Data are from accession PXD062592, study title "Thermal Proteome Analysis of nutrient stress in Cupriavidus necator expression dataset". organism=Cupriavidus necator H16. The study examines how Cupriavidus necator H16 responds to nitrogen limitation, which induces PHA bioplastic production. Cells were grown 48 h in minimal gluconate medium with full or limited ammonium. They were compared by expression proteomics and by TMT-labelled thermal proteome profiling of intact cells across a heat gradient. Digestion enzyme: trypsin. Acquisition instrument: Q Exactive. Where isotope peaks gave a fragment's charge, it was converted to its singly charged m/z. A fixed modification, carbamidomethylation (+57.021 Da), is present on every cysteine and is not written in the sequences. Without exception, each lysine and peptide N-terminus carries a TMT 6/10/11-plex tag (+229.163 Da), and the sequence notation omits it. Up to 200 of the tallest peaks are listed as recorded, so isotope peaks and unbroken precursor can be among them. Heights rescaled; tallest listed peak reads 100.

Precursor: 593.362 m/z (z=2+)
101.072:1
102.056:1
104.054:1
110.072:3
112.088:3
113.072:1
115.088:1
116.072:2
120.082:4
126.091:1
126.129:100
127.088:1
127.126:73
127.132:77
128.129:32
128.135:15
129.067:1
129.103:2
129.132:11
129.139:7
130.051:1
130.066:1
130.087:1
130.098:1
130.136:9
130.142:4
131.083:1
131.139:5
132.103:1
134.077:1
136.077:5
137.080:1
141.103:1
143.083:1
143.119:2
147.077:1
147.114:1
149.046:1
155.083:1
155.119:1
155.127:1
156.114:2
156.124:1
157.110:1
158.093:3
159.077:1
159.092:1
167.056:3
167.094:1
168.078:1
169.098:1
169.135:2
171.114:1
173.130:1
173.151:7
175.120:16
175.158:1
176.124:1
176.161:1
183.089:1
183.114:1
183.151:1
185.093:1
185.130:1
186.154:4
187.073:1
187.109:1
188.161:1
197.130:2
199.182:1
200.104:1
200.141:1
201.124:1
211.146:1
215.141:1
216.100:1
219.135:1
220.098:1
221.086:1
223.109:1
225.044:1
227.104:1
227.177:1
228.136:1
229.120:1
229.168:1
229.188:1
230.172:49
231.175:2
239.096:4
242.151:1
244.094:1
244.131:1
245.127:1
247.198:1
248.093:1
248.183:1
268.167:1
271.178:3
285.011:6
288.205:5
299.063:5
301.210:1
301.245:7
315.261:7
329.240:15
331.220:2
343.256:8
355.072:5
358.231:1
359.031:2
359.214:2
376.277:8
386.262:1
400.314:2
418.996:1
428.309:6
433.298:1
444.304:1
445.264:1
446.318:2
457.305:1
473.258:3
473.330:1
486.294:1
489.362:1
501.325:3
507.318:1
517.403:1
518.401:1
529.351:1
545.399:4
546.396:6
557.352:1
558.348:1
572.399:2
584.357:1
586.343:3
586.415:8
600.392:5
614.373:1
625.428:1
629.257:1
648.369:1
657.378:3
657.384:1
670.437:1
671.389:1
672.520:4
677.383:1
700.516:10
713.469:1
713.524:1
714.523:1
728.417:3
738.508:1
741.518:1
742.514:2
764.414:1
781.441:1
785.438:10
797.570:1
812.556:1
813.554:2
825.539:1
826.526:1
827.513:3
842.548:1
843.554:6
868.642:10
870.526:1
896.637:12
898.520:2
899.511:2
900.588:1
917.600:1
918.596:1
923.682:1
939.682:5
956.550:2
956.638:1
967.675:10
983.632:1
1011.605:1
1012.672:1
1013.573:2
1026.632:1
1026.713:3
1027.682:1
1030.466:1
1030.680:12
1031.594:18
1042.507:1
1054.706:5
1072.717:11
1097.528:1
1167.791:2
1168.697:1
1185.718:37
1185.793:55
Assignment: ENLAAGILR, fairly high
Formula: C49[13C]4H93N14[15N]O15
Monoisotopic mass: 1184.7080 Da
From protein: Class I SAM-dependent RNA methyltransferase (H16_A3133, Q0K713)
Protein positions: 186-194
Measured neutral mass: 1184.709 Da
Stretches of unproven order: none
Marked peaks:
| m/z | ion |
|---|---|
| 102.056 | E immonium |
| 112.088 | R-NH3 immonium |
| 126.129 | reporter |
| 127.126 | reporter |
| 127.132 | reporter |
| 128.129 | reporter |
| 128.135 | reporter |
| 129.132 | reporter |
| 129.139 | reporter |
| 130.136 | reporter |
| 130.142 | reporter |
| 131.139 | reporter |
| 157.110 | y1-H2O |
| 158.093 | y1-NH3 |
| 175.120 | y1 |
| 176.124 | y1 isotope |
| 230.172 | cleaved tag |
| 231.175 | cleaved tag isotope |
| 271.178 | y2-NH3 |
| 288.205 | y2 |
| 331.220 | a1 |
| 359.214 | b1 |
| 445.264 | a2 |
| 473.258 | b2 |
| 529.351 | y5 |
| 558.348 | a3 |
| 584.357 | parent-H2O++ |
| 586.343 | b3 |
| 657.378 | b4 |
| 713.469 | y7 |
| 728.417 | b5 |
| 785.438 | b6 |
| 827.513 | y8 |
| 870.526 | a7 |
| 898.520 | b7 |
| 1011.605 | b8 |
| 1185.718 | parent |